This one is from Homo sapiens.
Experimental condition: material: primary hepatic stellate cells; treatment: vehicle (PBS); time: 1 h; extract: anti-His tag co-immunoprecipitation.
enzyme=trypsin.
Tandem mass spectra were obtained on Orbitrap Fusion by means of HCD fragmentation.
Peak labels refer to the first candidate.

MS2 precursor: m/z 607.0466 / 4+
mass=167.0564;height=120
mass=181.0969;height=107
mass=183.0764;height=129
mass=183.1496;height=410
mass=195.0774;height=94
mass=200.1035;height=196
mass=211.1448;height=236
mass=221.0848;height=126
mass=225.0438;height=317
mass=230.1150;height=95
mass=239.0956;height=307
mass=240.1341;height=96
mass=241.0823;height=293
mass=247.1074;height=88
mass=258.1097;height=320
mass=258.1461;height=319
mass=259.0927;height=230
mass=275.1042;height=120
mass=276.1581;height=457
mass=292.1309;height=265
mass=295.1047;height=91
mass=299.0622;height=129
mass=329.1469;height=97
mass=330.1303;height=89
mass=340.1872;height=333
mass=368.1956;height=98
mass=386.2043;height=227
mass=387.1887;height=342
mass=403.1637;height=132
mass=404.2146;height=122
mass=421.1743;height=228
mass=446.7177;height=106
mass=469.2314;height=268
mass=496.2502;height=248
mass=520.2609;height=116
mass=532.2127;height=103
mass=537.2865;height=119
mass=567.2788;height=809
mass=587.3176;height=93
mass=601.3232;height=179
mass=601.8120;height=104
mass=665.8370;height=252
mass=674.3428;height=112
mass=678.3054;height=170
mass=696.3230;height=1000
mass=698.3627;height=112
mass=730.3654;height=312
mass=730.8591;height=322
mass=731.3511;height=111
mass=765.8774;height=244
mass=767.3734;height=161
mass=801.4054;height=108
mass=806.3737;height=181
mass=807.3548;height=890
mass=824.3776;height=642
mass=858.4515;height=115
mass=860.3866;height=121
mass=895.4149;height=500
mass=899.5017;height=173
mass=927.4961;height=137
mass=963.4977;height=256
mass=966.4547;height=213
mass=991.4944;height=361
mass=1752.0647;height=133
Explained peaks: 183.15 [internal PL-CO], 200.10 [internal AQ], 211.14 [internal PL], 230.12 [internal QE-CO], 241.08 [internal EE-H2O], 258.11 [internal QE], 258.15 [y2-H2O+], 259.09 [internal EE], 276.16 [y2+], 292.13 [internal YQ], 329.15 [internal AQE], 330.13 [internal EEA], 340.19 [internal PLE], 386.20 [y3-H2O+], 387.19 [y3-NH3+], 403.16 [internal QEY-H2O], 404.21 [y3+], 421.17 [internal QEY], 446.72 [b7++], 469.23 [internal PLEE], 496.25 [b8++], 520.26 [b4-NH3+], 537.29 [b4+], 567.28 [y4+], 601.32 [b10++], 665.84 [b11++], 674.34 [b5+], 678.31 [y5-H2O+], 696.32 [y5+], 730.37 [b12++], 765.88 [b13++], 767.37 [y13++], 801.41 [b14++], 806.37 [y6-H2O+], 807.35 [y6-NH3+], 824.38 [y6+], 895.41 [y7+], 927.50 [b8-CH4SO+], 963.50 [a8+], 966.45 [y8+], 991.49 [b8+]
Assignment: KHRDHAM[+15.9949]VPLEEAAQEYQEK 99%
Modified residues: oxidation on M7
Theoretical neutral mass: 2424.1492 Da
Mass error: +3.3 ppm
Explained intensity: 79%
Protein match: E3 ubiquitin-protein ligase TRIM21 (TRIM21, P19474)
Taxon: Homo sapiens
Measured neutral mass: 2424.157 Da